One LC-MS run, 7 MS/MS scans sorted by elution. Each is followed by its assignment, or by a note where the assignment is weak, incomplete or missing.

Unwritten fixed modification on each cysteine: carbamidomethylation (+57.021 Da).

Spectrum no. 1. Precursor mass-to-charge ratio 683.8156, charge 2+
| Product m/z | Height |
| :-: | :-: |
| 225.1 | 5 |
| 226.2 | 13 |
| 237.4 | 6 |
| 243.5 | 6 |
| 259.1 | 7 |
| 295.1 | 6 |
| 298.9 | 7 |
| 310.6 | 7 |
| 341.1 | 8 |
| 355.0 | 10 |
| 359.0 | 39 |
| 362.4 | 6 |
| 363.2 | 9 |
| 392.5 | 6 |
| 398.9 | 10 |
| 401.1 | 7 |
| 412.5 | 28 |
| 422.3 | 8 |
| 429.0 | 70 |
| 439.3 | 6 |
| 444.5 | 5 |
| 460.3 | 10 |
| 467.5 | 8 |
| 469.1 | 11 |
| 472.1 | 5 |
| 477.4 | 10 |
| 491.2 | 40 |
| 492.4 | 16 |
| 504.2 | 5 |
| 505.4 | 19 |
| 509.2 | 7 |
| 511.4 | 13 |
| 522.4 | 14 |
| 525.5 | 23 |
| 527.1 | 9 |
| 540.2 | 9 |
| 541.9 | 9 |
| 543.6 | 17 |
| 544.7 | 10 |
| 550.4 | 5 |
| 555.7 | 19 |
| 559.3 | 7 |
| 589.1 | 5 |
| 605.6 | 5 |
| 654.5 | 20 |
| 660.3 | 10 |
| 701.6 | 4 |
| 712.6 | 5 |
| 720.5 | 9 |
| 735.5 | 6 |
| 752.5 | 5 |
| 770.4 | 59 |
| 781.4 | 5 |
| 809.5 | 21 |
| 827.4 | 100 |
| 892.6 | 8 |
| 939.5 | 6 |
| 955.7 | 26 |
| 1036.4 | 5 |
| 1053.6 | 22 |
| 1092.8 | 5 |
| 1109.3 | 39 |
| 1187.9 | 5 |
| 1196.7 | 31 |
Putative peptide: GP(ox)SGPQGP(ox)GGP(ox)P(ox)GP(ox)K (prob. 70%) or something unlisted (prob. 30%)
Assigned peaks:
* 412.5 = b5 or y4-H2O
* 522.4 = b6-H2O
* 525.5 = y5-H2O
* 527.1 = y11++
* 540.2 = b6
* 543.6 = y5
* 555.7 = y12++
* 752.5 = y8-H2O
* 770.4 = y8
* 809.5 = y9-H2O
* 827.4 = y9
* 955.7 = y10
* 1109.3 = y12
* 1196.7 = y13

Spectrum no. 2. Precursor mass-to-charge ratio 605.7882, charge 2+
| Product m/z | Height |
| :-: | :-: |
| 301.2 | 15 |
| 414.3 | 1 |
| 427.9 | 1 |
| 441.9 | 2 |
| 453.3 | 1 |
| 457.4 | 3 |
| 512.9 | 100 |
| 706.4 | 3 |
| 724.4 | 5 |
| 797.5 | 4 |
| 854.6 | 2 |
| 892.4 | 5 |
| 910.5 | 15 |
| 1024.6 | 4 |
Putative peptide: no peptide assigned

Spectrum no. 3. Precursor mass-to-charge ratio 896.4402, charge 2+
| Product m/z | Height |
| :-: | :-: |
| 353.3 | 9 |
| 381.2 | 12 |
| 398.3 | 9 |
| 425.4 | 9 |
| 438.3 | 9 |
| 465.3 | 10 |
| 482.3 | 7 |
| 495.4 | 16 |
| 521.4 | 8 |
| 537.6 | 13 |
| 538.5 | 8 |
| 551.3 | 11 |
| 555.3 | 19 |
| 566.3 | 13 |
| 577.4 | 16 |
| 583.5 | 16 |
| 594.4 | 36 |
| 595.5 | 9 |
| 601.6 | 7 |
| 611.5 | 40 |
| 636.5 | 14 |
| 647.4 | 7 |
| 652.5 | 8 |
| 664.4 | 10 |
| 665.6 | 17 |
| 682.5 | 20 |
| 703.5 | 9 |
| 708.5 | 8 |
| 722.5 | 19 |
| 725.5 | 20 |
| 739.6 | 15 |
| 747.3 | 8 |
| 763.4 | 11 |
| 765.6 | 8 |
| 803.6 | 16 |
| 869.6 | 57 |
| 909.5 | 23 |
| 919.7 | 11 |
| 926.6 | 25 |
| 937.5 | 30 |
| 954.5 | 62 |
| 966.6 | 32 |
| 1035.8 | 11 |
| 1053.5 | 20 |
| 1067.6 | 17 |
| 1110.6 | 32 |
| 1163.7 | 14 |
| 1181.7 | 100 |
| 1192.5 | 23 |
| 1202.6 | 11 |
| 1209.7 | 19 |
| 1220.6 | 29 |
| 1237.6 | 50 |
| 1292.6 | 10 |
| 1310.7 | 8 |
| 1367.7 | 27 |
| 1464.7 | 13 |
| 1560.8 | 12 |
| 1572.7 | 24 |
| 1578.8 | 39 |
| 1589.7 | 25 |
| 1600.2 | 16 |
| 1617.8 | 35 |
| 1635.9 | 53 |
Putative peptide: RGPNGEAGSAGP(ox)P(ox)GPP(ox)GLR (prob. 70%) or something unlisted (prob. 30%)
Assigned peaks:
* 425.4 = b4
* 465.3 = b5-NH3
* 482.3 = b5
* 555.3 = y5
* 583.5 = a6
* 594.4 = y6-H2O or b6-NH3
* 611.5 = b6
* 664.4 = b7-H2O
* 682.5 = b7
* 708.5 = y7-NH3
* 722.5 = b8-NH3
* 725.5 = y7
* 937.5 = b11-NH3
* 954.5 = b11
* 966.6 = y10
* 1053.5 = y11
* 1067.6 = b12
* 1110.6 = y12
* 1163.7 = y13-H2O
* 1181.7 = y13
* 1220.6 = b14-NH3
* 1237.6 = b14
* 1310.7 = y14
* 1367.7 = y15
* 1464.7 = y16-NH3
* 1560.8 = y17-H2O
* 1578.8 = y17
* 1617.8 = b18
* 1635.9 = y18

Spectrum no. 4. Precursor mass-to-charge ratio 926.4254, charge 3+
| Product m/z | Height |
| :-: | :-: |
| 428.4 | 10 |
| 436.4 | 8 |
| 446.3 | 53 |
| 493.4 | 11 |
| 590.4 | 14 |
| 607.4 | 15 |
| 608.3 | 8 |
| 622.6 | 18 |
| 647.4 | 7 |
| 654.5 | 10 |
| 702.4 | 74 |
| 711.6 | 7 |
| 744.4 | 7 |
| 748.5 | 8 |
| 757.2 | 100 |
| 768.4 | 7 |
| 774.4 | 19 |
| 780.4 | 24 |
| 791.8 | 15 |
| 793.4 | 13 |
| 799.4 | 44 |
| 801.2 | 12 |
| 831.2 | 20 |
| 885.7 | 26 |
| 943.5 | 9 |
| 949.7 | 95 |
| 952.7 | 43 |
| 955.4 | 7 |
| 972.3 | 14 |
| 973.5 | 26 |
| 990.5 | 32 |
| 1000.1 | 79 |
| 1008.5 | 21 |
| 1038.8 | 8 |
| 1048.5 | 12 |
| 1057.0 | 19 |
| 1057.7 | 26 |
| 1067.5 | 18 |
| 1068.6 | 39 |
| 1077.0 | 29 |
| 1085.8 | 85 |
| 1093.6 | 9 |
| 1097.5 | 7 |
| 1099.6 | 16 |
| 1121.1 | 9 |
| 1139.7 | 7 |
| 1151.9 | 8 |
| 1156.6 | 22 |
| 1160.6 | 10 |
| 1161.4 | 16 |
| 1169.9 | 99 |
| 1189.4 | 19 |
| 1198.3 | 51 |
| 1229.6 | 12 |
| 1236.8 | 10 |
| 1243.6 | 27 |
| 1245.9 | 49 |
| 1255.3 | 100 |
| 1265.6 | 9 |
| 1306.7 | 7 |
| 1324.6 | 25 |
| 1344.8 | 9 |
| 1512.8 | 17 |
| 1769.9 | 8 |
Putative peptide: DGPP(ox)GPAGNTGAP(ox)GSP(ox)GVSGPKGDAGQP(ox)GEK (prob. 70%) or something unlisted (prob. 30%)
Assigned peaks:
* 446.3 = y4
* 622.6 = y13++
* 647.4 = b8-H2O
* 702.4 = y7
* 757.2 = y16++
* 780.4 = y26+++
* 799.4 = y27+++ or y8-H2O
* 885.7 = y19++
* 943.5 = b22-H2O++
* 949.7 = y21++
* 952.7 = b22++
* 990.5 = b12-H2O
* 1000.1 = y22++
* 1008.5 = b12
* 1038.8 = b24++
* 1057.0 = y23++
* 1085.8 = y24++
* 1093.6 = b26-H2O++
* 1099.6 = y11
* 1121.1 = y25++
* 1156.6 = y12
* 1160.6 = b14-H2O or y26-H2O++
* 1169.9 = y26++
* 1198.3 = y27++
* 1243.6 = y13
* 1265.6 = b15
* 1324.6 = y14-H2O
* 1512.8 = y16
* 1769.9 = y19

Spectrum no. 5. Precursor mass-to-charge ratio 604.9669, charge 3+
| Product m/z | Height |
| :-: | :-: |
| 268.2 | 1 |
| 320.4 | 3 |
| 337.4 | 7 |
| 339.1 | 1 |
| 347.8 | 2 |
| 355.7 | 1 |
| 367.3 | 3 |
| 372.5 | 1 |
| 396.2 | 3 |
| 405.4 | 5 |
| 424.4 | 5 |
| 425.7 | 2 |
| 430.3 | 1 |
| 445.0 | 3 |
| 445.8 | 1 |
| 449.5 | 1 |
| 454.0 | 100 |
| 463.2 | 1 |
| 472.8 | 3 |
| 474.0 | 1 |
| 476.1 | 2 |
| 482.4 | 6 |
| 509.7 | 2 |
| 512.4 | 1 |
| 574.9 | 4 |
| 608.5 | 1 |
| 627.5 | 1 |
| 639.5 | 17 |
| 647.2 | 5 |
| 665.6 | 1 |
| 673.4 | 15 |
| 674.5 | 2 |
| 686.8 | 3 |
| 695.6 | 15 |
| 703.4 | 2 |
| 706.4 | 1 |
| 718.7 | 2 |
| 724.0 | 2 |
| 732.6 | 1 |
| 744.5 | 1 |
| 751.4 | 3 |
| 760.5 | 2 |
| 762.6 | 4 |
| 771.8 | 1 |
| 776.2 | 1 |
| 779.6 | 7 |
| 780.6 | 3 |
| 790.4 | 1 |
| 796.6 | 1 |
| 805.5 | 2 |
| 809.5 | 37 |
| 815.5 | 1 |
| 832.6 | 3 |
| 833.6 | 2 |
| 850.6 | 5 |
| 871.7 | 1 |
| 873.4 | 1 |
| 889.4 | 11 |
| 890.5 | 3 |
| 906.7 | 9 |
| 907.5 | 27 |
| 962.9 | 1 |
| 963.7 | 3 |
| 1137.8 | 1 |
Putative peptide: VGPP(ox)GPSGNAGPP(ox)GPP(ox)GPAGK (prob. 65%) or something unlisted (prob. 35%)
Assigned peaks:
* 320.4 = y7++
* 367.3 = b4
* 405.4 = y9++
* 424.4 = b5
* 454.0 = y10++
* 482.4 = y11++
* 574.9 = y13++
* 639.5 = y7
* 695.6 = y16++
* 779.6 = b9
* 805.5 = b19++
* 809.5 = y9
* 832.6 = b10-H2O
* 833.6 = b10-H2O 13C
* 850.6 = b10
* 889.4 = b11-H2O
* 890.5 = b11-H2O 13C
* 906.7 = y10
* 907.5 = b11
* 963.7 = y11

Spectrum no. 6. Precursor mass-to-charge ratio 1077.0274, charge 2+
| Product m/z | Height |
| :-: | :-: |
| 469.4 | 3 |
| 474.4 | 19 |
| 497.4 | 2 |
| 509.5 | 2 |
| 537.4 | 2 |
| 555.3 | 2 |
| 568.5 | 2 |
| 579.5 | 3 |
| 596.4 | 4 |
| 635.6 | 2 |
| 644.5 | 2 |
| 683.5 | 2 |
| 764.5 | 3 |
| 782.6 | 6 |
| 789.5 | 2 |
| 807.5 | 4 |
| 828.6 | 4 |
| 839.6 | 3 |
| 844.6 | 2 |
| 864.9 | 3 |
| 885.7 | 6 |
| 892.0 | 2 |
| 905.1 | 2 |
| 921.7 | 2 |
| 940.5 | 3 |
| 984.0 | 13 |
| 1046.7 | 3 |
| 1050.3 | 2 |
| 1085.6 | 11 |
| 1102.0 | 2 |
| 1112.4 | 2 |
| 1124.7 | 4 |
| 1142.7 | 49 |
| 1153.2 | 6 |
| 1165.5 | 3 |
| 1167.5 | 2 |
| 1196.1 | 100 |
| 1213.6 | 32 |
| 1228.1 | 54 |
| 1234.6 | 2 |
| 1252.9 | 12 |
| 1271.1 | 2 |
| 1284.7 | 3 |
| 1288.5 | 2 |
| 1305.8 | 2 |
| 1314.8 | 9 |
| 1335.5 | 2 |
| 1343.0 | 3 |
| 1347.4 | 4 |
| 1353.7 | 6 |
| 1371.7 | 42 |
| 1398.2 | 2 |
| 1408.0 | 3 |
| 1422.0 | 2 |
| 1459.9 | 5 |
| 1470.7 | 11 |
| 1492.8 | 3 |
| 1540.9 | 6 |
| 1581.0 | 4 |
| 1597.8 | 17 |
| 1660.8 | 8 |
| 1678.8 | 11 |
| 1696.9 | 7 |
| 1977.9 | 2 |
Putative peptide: GEP(ox)GVVGAVGTAGPSGP(ox)SGLP(ox)GER (prob. 60%) or GEP(ox)GVVGAVGTAGP(ox)SGPSGLP(ox)GER (prob. 10%) or something unlisted (prob. 30%)
The site of the modification is ambiguous.
Assigned peaks (best match):
* 474.4 = y4
* 537.4 = b6-H2O
* 555.3 = b6
* 644.5 = y6
* 683.5 = b8
* 764.5 = b9-H2O
* 782.6 = b9
* 839.6 = b10
* 844.6 = y8
* 940.5 = b11
* 984.0 = y22++
* 1085.6 = y11
* 1124.7 = y12-H2O
* 1142.7 = y12
* 1165.5 = b14
* 1213.6 = y13
* 1234.6 = b15-H2O
* 1252.9 = b15
* 1314.8 = y14
* 1353.7 = y15-H2O
* 1371.7 = y15
* 1470.7 = y16
* 1581.0 = y18-H2O

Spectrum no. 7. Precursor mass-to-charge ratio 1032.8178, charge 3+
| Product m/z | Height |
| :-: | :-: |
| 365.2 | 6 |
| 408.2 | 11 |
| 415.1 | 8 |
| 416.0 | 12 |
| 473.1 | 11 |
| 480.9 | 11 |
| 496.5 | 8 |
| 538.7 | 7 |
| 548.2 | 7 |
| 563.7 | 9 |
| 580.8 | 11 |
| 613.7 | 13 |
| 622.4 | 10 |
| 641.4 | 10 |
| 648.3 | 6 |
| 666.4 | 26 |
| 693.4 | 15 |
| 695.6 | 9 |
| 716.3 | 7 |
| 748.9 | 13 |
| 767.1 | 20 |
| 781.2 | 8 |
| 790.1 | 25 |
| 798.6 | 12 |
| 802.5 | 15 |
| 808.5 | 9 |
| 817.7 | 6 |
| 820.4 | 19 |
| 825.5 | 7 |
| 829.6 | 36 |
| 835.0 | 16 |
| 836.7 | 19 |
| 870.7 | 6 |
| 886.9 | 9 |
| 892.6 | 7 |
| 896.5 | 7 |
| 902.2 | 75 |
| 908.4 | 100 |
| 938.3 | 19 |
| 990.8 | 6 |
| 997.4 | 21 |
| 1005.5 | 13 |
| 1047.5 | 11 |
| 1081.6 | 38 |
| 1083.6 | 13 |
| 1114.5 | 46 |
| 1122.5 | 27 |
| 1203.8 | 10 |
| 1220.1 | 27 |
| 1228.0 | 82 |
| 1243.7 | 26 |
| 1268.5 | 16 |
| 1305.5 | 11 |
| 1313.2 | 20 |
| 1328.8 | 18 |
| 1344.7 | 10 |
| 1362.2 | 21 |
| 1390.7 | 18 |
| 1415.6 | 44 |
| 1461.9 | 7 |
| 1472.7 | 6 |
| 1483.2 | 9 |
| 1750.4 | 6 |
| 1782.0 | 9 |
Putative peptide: GFP(ox)GP(ox)P(ox)GPDGLP(ox)GSM(ox)GPP(ox)GTPSVDHGFLVTR (prob. 15%) or GFP(ox)GP(ox)P(ox)GP(ox)DGLP(ox)GSMGPP(ox)GTPSVDHGFLVTR (prob. 5%) or GFP(ox)GPP(ox)GP(ox)DGLP(ox)GSM(ox)GPPGTP(ox)SVDHGFLVTR (prob. 5%) or something unlisted (prob. 75%)
The site of the modification is ambiguous.
Assigned peaks (best match):
* 473.1 = y8++
* 693.4 = y13++
* 798.6 = y15++
* 829.6 = y7
* 908.4 = y27+++
* 1114.5 = y22++
* 1220.1 = y24++
* 1228.0 = y11
* 1305.5 = y26++ or b27++
* 1328.8 = y12
* 1390.7 = y28++
* 1461.9 = b30++

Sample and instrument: Species: Homo sapiens. Sample conditions: material: fallopian tube (proximal); clinical group: healthy; extract: ECM-enriched fraction. Cleaved with trypsin. Run on Q Exactive. Fragment tolerance: 0.5 m/z.